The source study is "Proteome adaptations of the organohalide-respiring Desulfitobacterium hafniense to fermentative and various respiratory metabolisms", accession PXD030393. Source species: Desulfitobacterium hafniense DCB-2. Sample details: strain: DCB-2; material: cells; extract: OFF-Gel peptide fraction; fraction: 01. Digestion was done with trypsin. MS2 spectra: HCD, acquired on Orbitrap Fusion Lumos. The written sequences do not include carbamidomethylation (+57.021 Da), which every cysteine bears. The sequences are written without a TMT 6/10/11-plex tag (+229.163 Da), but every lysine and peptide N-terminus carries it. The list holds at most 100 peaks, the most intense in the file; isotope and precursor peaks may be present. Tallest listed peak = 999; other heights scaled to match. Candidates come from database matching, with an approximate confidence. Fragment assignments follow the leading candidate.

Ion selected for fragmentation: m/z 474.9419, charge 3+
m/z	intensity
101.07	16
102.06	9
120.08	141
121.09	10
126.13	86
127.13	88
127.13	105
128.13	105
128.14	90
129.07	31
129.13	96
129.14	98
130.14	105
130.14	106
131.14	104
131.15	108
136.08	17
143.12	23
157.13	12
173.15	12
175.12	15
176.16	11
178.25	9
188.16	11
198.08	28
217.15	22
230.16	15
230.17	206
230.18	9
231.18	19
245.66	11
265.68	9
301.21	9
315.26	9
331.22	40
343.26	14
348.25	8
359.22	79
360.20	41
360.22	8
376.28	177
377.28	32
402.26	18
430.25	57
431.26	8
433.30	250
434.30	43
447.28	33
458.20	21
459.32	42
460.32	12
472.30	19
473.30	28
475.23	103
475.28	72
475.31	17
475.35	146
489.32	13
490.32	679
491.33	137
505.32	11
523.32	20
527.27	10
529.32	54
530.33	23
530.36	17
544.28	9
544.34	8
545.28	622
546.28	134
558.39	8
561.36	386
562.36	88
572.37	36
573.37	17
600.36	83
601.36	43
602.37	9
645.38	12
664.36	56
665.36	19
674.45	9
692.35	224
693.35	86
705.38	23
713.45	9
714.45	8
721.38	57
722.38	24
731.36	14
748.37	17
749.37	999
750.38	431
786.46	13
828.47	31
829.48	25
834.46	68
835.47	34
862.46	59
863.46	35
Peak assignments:
m/z 376.28: y1 +K
m/z 433.30: y2 +G
m/z 217.15: y2^2
m/z 490.32: y3 +G
m/z 245.66: y3^2
m/z 561.36: y4 +A
m/z 674.45: y5 +I
m/z 359.22: b1 +E
m/z 430.25: b2 +A
m/z 545.28: b3 +D
m/z 692.35: b4 +F
m/z 749.37: b5 +G
m/z 862.46: b6 +I
m/z 473.30: y3-NH3
m/z 544.34: y4-NH3
m/z 527.27: b3-H2O
m/z 731.36: b5-H2O
m/z 331.22: a1
m/z 402.26: a2
m/z 664.36: a4
m/z 721.38: a5
m/z 834.46: a6
m/z 101.07: internal AG-CO
m/z 129.07: internal AG
m/z 102.06: Imm-E
m/z 120.08: Imm-F
m/z 230.17: intact tag
m/z 126.13: tag reporter
m/z 127.13: tag reporter
m/z 127.13: tag reporter
m/z 128.13: tag reporter
m/z 128.14: tag reporter
m/z 129.13: tag reporter
m/z 129.14: tag reporter
m/z 130.14: tag reporter
m/z 130.14: tag reporter
m/z 131.14: tag reporter
m/z 131.15: tag reporter
m/z 121.09: Imm-F iso1
m/z 231.18: intact tag iso1
m/z 360.22: b1 iso1
m/z 377.28: y1 iso1
m/z 431.26: b2 iso1
m/z 434.30: y2 iso1
m/z 491.33: y3 iso1
m/z 546.28: b3 iso1
m/z 562.36: y4 iso1
m/z 665.36: a4 iso1
m/z 693.35: b4 iso1
m/z 722.38: a5 iso1
m/z 750.38: b5 iso1
m/z 835.47: a6 iso1
m/z 863.46: b6 iso1
Top candidate: EADFGIAGGK (0.99)
Elemental formula: C58[13C]8H105N13[15N]2O19
Precursor error: +8.3 ppm
Backbone bonds with an ion: 9 of 9
Source protein: 4-hydroxy-3-methylbut-2-en-1-yl diphosphate synthase (flavodoxin) (ispG, B8FR29)
Location: 312-321
Protein's organism: Desulfitobacterium hafniense
Observed mass: 1421.804 Da
Order not shown by the fragments: none